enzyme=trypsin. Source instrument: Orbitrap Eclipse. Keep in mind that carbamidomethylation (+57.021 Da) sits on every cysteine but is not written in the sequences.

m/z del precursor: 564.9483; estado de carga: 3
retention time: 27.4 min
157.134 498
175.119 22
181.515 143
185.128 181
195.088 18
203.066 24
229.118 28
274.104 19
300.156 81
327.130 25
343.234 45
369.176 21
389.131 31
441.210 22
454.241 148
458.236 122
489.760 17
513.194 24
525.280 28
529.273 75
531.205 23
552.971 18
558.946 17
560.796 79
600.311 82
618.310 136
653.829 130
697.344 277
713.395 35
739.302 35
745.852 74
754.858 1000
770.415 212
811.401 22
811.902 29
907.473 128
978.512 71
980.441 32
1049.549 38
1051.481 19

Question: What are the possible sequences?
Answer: ALDSADAAAHGLAAPGER (99%)

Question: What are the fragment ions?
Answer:
a2: 157.134
y1: 175.119
b2: 185.128
HG internal: 195.088
DS internal: 203.066
LD internal: 229.118
DSA internal: 274.104
b3: 300.156
b4-H2O: 369.176
DSAD internal: 389.131
y4-NH3: 441.210
y9++: 454.241
y4: 458.236
y10++: 489.760
y11++: 525.280
y5: 529.273
precursor-H2O+++: 558.946
y12++: 560.796
y6: 600.311
b14++: 618.310
y14++: 653.829
y15++: 697.344
y7: 713.395
y16-H2O++: 745.852
y16++: 754.858
y8: 770.415
y17++: 811.401
y17++ M+1: 811.902
y9: 907.473
y10: 978.512
b11: 980.441
y11: 1049.549

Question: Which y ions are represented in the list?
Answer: y1, y4, y5, y6, y7, y8, y9, y10, y11, y12, y14, y15, y16 and y17.

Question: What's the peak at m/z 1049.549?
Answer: m/z 1049.549 is identified as y11, representing the last 11 residues (AAHGLAAPGER), charge 1+.

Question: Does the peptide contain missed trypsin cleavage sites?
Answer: None were missed.